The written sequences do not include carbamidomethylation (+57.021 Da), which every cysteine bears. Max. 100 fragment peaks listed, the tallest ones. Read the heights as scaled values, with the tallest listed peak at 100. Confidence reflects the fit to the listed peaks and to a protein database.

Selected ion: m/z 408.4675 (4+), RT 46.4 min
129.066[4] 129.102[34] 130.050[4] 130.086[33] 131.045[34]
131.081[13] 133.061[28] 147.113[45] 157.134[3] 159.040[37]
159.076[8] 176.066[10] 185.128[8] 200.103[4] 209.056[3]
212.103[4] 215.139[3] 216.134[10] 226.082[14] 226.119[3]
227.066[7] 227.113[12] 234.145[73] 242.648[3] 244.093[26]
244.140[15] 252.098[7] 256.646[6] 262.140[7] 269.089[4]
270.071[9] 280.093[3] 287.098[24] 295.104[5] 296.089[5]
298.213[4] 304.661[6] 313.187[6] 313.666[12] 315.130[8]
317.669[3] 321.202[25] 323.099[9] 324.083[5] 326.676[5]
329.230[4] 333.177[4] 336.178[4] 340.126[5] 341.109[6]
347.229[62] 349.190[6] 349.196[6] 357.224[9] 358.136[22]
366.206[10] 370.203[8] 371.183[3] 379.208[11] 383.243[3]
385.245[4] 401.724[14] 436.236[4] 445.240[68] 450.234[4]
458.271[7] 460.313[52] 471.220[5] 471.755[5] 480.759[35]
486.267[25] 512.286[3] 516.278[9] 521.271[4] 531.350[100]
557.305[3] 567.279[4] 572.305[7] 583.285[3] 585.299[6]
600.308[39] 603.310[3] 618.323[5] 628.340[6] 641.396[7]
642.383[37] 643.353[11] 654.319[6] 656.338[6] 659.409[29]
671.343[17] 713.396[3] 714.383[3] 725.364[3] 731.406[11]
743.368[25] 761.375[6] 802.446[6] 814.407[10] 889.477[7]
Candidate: SRLENAASALREADK 0.99
Modifications: none; Molecular formula: C66H115N23O25; Explained intensity: 34%; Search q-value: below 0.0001; From protein: Conserved oligomeric Golgi complex subunit 7 (LOC113492313, A0A7E5VBA7); Residues: 112-126; Measured neutral mass: 1629.841 Da; Order taken from the database: S1-R2, R11-E12
Fragment matches:
445.240	y8++
147.113	y1
600.308	b5
480.759	y9++
129.102	y1-H2O
130.086	y1-NH3
486.267	b4
671.343	b6
244.140	b2
401.724	y7++
227.113	b2-NH3
643.353	a6
731.406	y6
366.206	y6++
357.224	b3
516.278	y10++
315.130	int(ENA)
889.477	y8
458.271	a4
262.140	y2
802.446	y7
654.319	b6-NH3
471.755	y9-H2O++
618.323	y5
436.236	y8-H2O++
329.230	a3
333.177	y3
336.178	b6++
714.383	y6-NH3
713.396	y6-H2O
725.364	b7-NH3
583.285	b5-NH3

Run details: The sample was prepared from Trichoplusia ni. Sample details: strain: High Five cells; material: purified recombinant human UBR4/KCMF1/CALM1 complex with copurified insect proteins; extract: HisTrap affinity and size-exclusion purification. Protein cleavage by trypsin. The instrument in this experiment was Orbitrap Exploris 480; ions were fragmented by HCD.